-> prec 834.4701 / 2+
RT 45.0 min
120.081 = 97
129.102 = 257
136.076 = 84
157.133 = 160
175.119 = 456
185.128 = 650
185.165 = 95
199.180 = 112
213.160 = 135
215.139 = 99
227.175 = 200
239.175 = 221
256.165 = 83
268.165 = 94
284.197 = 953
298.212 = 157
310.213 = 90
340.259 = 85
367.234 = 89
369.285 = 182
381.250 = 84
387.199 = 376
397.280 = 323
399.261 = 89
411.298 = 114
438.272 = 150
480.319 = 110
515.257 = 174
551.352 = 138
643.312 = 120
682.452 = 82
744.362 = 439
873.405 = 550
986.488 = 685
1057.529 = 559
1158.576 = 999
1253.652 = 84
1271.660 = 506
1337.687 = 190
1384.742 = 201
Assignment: LAVLLTALETQQPDR
Est. probability: 0.99
PTMs: none
Chemical formula: C73H126N20O24
Monoisotopic mass: 1666.9254 Da
Cleavages seen: 12 of 14
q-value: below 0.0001
Measured neutral mass: 1666.926 Da
Ion assignments:
a2+	157.133
y1+	175.119
b2+	185.128
internal-VL-CO	185.165
internal-LL-CO	199.180
internal-VL	213.160
internal-LT	215.139
internal-LL	227.175
b3+	284.197
a4+	369.285
y3+	387.199
b4+	397.280
internal-LLTA	399.261
y4+	515.257
y5+	643.312
b7+	682.452
y6+	744.362
y7+	873.405
y8+	986.488
y9+	1057.529
y10+	1158.576
y11-H2O+	1253.652
y11+	1271.660
y12+	1384.742

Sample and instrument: The enzyme used for digestion was trypsin. The instrument in this experiment was Q Exactive.